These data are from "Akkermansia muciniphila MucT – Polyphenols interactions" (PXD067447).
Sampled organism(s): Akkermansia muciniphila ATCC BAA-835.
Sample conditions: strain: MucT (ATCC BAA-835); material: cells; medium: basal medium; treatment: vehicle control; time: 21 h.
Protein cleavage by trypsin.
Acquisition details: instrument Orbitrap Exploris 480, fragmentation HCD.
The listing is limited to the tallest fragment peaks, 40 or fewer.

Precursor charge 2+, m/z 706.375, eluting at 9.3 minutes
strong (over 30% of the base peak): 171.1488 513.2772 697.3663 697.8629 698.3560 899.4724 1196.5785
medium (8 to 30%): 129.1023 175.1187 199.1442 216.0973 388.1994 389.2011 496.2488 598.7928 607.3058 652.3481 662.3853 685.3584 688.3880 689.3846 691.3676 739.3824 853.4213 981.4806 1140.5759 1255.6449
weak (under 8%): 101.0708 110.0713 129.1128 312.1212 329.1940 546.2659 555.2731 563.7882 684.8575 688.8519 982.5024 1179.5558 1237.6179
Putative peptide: VVSQQNSRPSGPR (secure, 99%)
PTMs: none
Molecular formula: C57H98N22O20
Theoretical neutral mass: 1410.7328 Da
Explained intensity: 69%
Cleavages seen: 6 of 12
Protein match: Small ribosomal subunit protein uS3 (rpsC, B2UMT3)
Organism: Akkermansia muciniphila
Precursor neutral mass: 1410.735 Da
Termini: one end was not made by the enzyme
Stretches of unproven order: Q4-R8, P9-S10
Assigned peaks:
175.1187 → y(1)
329.1940 → y(3)
513.2772 → y(5)
563.7882 → y(10) 2+
607.3058 → y(11) 2+
199.1442 → b(2)
899.4724 → b(8)
1140.5759 → b(11)
1237.6179 → b(12)
496.2488 → y(5)-NH3
652.3481 → y(6)-NH3
739.3824 → y(7)-NH3
853.4213 → y(8)-NH3
981.4806 → y(9)-NH3
555.2731 → y(10)-NH3 2+
1196.5785 → y(11)-NH3
598.7928 → y(11)-NH3 2+
171.1488 → a(2)
697.3663 → p-H2O 2+
697.8629 → p-NH3 2+
216.0973 → SQ internal
101.0708 → Imm-Q
129.1128 → Imm-R